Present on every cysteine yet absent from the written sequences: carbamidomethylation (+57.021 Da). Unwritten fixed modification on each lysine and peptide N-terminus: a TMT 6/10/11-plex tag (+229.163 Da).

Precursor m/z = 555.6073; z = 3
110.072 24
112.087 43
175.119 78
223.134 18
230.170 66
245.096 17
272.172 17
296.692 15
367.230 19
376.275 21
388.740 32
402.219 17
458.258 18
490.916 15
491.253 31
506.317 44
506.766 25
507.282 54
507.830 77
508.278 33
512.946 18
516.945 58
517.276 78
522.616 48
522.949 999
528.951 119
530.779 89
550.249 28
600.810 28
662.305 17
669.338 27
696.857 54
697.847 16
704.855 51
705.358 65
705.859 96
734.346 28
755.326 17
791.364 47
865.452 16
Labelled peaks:
- 522.949: precursor-H3PO4(3+)
- 530.779: y(10)(2+)
- 175.119: y(1)
- 230.170: intact tag
- 696.857: b(12)-H3PO4(2+)
- 791.364: y(8)
- 112.087: immonium R-NH3
- 388.740: b(5)-H3PO4(2+)
- 600.810: y(12)-H3PO4(2+)
- 734.346: y(7)
- 110.072: immonium H
- 367.230: b(1)
Sequence: HGT(ph)LRGPSSSSNR (confidence 0.99)
Calculated monoisotopic mass: 1663.7994 Da | Mass error: +0.4 ppm | Share of listed intensity explained: 59% | Backbone bonds with an ion: 5 of 12 | Protein: Ras association (RalGDS/AF-6) and pleckstrin homology domains 1 (Raph1, F2Z3U3) | Location: 130-142 | Organism: Mus musculus | Neutral mass: 1663.800 Da | Residues whose order the peaks leave open: G2-T3, L4-R5, P7-N12

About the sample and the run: The analysed material came from Mus musculus. The sample: material: liver; extract: phosphopeptides (IMAC enrichment). The peptides result from digestion with trypsin. Spectra from Q Exactive Plus, fragmentation method HCD.